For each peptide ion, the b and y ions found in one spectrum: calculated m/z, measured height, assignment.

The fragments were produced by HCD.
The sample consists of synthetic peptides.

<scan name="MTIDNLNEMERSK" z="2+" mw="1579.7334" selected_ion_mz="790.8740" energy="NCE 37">
<mz_values>147.113 233.095 234.145 390.246 519.289 650.329 779.372 893.415 1006.499 1120.542 1235.568 1348.653 1449.700</mz_values>
<intensity_values>100 620 100 330 140 370 380 1000 490 640 860 300 70</intensity_values>
<ion>"y1" "b2" "y2" "y3" "y4" "y5" "y6" "y7" "y8" "y9" "y10" "y11" "y12"</ion>
</scan>

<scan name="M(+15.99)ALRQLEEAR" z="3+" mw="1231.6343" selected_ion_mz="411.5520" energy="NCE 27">
<mz_values>175.119 219.080 244.636 246.156 308.665 309.166 332.164 365.207 375.199 451.246 488.265 504.241 507.788 543.307 616.324 617.325 729.408 745.384 858.450</mz_values>
<intensity_values>150 80 20 560 110 40 30 10 550 350 40 660 1000 920 140 160 30 60 10</intensity_values>
<ion>"y1" "b2" "b4++" "y2" "b5++" "y5++" "b3" "b6++" "y3" "y7++" "b4" "y4" "y8++" "y9++" "b5" "y5" "b6" "y6" "b7"</ion>
</scan>

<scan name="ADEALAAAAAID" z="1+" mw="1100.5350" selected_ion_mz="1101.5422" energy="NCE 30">
<mz_values>316.114 387.151 500.235 571.272 642.309 713.346 784.384 855.421</mz_values>
<intensity_values>560 360 340 900 1000 920 880 230</intensity_values>
<ion>"b3" "b4" "b5" "b6" "b7" "b8" "b9" "b10"</ion>
</scan>

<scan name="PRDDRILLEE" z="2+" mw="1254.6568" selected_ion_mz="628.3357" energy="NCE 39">
<mz_values>148.060 254.161 277.103 320.662 369.188 433.746 484.215 490.288 554.809 579.809 772.456 887.483 979.568 1002.510 1108.611</mz_values>
<intensity_values>428 800 114 1000 743 628 829 257 428 314 686 457 343 543 400</intensity_values>
<ion>"y1" "b2" "y2" "b5++" "b3" "b7++" "b4" "b8++" "b9++" "y9++" "y6" "y7" "b8" "y8" "b9"</ion>
</scan>

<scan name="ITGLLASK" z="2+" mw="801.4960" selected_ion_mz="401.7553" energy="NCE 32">
<mz_values>147.113 215.139 234.145 272.160 305.182 345.213 385.245 418.266 531.350 588.372 689.419</mz_values>
<intensity_values>130 280 510 380 660 10 120 390 90 870 1000</intensity_values>
<ion>"y1" "b2" "y2" "b3" "y3" "y7++" "b4" "y4" "y5" "y6" "y7"</ion>
</scan>

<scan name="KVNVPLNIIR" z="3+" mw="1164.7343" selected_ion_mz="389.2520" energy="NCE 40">
<mz_values>175.119 201.147 228.171 288.203 342.214 363.237 401.287 441.282 515.330 538.335 628.414 651.419 725.467</mz_values>
<intensity_values>810 50 80 550 250 20 370 870 1000 140 230 30 80</intensity_values>
<ion>"y1" "y3++" "b2" "y2" "b3" "y6++" "y3" "b4" "y4" "b5" "y5" "b6" "y6"</ion>
</scan>